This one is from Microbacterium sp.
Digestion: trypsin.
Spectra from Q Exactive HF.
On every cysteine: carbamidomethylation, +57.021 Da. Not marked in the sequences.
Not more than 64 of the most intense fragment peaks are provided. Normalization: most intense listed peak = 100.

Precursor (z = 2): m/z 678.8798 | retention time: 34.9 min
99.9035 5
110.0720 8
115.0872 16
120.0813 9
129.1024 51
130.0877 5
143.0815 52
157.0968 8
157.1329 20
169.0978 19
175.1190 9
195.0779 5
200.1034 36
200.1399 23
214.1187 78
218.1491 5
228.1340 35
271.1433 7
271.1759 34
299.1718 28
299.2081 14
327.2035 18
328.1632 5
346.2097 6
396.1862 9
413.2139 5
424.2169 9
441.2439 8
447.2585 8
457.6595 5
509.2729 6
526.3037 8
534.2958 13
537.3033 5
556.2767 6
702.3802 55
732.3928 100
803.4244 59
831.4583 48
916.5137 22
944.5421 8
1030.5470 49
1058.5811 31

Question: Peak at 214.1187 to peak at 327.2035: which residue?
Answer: The residue mass of leucine or isoleucine (L/I) is 113.0841, which matches the gap of 113.0848.

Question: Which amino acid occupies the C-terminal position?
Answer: Lysine, symbol K.

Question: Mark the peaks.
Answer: 218.15 = y2+; 346.21 = y4+; 447.26 = y5+; 534.30 = y6+; 702.38 = y8+; 803.42 = y9+; 916.51 = y10+; 1030.55 = y11+; 143.08 = b2+; 214.12 = b3+; 327.20 = b4+; 441.24 = b5+; 129.10 = y1-H2O+; 130.09 = y1-NH3+; 200.14 = y2-H2O+; 271.18 = y3-H2O+; 424.22 = b5-NH3+; 537.30 = b6-NH3+; 115.09 = a2+; 299.21 = a4+; 169.10 = PA internal; 200.10 = GAA internal; 228.13 = IN internal; 299.17 = AIN internal

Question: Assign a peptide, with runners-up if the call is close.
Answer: AAAINITPASTGAAK [85%] or AAGVNIVPTSTGAAK [5%]
The evidence is split between these peptides.

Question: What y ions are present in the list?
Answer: y2, y4, y5, y6, y8, y9, y10 and y11.

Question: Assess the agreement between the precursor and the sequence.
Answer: The deviation from the calculated m/z of 678.8777 is +3.1 ppm.

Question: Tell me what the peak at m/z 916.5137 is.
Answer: The ion y10+ gives the peak at m/z 916.5137; it corresponds to the last 10 residues (ITPASTGAAK), charge 1+.